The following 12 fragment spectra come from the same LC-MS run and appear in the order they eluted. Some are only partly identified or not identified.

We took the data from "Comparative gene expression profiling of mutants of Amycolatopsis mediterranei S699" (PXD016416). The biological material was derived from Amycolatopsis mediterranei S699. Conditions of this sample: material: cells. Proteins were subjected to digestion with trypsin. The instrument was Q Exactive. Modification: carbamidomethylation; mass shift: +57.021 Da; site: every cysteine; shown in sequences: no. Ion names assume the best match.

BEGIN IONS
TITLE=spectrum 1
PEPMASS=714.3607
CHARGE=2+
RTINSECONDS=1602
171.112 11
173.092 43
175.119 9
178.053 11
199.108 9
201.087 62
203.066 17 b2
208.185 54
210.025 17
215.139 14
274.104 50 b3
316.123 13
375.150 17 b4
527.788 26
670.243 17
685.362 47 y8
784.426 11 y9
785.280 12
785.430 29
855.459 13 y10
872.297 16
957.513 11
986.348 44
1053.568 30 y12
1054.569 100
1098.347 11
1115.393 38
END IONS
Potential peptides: {"SDATPTAVGGPQGAAK": "highly likely, 90%"}

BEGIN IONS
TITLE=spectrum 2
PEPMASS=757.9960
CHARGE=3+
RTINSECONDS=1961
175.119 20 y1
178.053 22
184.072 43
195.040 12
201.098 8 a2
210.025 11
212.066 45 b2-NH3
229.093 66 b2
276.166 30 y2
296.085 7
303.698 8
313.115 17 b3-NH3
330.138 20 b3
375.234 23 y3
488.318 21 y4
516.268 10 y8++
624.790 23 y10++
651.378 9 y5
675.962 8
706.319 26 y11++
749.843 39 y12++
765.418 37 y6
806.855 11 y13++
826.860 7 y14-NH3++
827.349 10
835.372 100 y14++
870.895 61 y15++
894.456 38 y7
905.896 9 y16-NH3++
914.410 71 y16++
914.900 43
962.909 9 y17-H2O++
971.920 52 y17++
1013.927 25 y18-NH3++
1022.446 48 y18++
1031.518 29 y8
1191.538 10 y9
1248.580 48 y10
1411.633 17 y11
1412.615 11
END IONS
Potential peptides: {"NNTDSAGNSYGCHENYLVTR": "almost certain, 99%"}

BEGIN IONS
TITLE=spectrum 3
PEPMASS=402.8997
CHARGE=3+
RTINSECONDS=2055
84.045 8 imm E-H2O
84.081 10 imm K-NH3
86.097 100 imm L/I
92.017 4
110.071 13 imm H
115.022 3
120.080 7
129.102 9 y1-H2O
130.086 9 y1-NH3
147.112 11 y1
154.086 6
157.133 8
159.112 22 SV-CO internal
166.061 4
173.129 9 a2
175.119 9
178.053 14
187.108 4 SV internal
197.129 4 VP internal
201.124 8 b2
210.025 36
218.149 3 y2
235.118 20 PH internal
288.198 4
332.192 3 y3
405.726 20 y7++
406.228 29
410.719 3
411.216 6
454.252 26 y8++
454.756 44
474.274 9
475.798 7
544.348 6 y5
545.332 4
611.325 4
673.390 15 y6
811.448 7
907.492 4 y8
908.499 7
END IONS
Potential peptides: {"LSVPHEVLNAK": "almost certain, 99%"}

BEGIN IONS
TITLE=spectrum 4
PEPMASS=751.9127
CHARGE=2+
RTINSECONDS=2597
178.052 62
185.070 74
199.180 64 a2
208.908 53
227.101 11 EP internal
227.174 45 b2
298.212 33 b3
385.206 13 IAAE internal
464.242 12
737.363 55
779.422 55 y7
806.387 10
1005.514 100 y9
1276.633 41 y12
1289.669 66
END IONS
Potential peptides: {"LIAAEPEPLTSSFK": "highly likely, 90%"}

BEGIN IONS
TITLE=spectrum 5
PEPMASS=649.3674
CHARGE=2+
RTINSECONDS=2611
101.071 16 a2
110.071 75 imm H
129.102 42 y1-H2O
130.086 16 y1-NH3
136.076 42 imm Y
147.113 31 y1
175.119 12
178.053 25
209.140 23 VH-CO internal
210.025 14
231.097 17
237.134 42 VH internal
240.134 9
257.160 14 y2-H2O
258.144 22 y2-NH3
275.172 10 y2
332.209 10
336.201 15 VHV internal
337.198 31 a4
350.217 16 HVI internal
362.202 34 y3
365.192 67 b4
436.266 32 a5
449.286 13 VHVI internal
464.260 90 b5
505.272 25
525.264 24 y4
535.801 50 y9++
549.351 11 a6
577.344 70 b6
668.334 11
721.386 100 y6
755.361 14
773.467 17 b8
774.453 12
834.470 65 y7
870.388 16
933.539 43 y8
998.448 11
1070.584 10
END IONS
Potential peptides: {"AGVHVIPVYSQK": "almost certain, 99%"}

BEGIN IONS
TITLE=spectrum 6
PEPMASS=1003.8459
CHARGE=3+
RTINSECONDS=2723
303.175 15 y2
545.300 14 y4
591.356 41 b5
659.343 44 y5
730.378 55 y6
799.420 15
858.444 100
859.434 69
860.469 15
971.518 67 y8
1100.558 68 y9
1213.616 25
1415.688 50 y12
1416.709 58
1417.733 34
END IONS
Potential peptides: {"VLIHQPATEGTYGQVSDLEIQANEIQR": "highly likely, 90%"}

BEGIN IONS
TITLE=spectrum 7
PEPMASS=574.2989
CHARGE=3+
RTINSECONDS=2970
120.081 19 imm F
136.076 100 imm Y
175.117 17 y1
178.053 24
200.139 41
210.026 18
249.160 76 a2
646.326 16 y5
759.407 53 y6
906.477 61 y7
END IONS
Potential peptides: {"LYNLSSHFLWVGER": "highly likely, 90%"}

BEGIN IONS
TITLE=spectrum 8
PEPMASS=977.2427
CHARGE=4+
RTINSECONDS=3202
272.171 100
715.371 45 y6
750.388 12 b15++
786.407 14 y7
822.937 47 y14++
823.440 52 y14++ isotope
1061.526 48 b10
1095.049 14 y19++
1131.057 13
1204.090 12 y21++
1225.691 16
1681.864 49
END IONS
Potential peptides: {"TANPHNLALEPAAQAFAEATDQPPYLFQLAPEEGRK": "about even, 60%", "something unlisted": "about even, 40%"}

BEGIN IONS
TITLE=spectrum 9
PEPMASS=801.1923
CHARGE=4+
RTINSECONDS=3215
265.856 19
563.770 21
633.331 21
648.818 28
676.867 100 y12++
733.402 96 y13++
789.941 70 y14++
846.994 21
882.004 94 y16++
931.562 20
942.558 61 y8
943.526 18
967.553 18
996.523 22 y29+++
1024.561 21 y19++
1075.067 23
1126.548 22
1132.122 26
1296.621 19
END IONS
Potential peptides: {"ITPGSGGELQLTDAVALLISEGHPVHVVVHR": "about even, 60%", "something unlisted": "about even, 40%"}

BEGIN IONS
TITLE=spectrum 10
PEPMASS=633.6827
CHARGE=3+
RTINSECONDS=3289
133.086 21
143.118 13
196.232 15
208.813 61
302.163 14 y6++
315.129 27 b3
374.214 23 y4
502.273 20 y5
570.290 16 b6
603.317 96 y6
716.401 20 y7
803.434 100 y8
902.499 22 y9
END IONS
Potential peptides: {"ADQLAAVASGLVSLTQGAAR": "highly likely, 90%"}

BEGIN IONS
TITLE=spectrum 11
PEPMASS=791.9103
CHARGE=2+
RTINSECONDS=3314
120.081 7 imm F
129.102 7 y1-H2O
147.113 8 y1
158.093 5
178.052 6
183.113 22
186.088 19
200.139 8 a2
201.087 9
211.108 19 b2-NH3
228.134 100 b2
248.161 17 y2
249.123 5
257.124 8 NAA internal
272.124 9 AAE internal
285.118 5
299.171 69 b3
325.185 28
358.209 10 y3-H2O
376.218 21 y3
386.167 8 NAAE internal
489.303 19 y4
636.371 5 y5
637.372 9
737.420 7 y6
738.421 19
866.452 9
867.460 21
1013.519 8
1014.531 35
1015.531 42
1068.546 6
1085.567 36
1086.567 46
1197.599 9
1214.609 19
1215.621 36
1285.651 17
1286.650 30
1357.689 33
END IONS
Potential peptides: {"LNAAEAFETFLQTK": "almost certain, 99%"}

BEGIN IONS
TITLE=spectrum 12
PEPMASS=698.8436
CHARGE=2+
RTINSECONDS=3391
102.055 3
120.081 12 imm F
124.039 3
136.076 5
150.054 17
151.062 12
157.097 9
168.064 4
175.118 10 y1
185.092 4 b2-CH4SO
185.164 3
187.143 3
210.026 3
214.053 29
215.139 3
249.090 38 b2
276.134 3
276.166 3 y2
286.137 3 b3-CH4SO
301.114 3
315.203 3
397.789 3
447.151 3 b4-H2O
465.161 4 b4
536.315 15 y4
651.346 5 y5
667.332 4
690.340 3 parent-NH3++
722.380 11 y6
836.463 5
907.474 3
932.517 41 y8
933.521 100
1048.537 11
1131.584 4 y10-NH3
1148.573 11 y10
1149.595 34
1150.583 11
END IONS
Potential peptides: {"TM(+15.99)TDPIADFLTR": "almost certain, 99%"}